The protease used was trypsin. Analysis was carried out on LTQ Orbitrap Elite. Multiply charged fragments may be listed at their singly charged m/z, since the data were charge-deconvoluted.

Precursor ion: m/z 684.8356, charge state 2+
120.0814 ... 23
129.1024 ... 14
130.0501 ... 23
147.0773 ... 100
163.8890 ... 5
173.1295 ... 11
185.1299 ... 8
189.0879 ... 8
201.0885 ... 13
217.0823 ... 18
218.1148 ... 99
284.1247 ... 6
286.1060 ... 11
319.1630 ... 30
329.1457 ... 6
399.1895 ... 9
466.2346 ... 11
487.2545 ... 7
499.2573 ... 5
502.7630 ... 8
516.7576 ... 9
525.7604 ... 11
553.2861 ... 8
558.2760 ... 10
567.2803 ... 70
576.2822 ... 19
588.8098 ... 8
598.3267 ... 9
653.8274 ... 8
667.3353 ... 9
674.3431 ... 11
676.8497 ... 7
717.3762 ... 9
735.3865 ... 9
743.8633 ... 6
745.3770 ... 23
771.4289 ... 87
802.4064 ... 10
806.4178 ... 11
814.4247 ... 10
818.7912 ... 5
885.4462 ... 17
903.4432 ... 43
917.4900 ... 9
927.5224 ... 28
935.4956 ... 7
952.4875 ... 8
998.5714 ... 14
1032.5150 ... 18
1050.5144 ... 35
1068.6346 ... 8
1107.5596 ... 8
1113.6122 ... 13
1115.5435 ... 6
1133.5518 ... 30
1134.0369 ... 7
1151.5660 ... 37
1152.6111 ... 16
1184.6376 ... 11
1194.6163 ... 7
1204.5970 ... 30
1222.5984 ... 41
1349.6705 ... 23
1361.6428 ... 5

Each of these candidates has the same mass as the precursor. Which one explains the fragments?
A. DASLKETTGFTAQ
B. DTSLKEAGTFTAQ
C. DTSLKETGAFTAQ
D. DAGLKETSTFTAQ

B.

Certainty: 99%
Assigned peaks:
147.0773: y1
218.1148: y2
567.2803: y5
903.4432: b9
1222.5984: b12
1151.5660: b11
1050.5144: b10
1204.5970: b12-H2O
1133.5518: b11-H2O
319.1630: y3
130.0501: y1-NH3
745.3770: b7
120.0814: F immonium
576.2822: b11++
1032.5150: b10-H2O
217.0823: b2
885.4462: b9-H2O
1152.6111: y11
201.0885: y2-NH3
466.2346: y4
286.1060: b3-H2O
525.7604: b10++
674.3431: b6
802.4064: b8
399.1895: b4-H2O
516.7576: b10-H2O++
952.4875: y9
189.0879: a2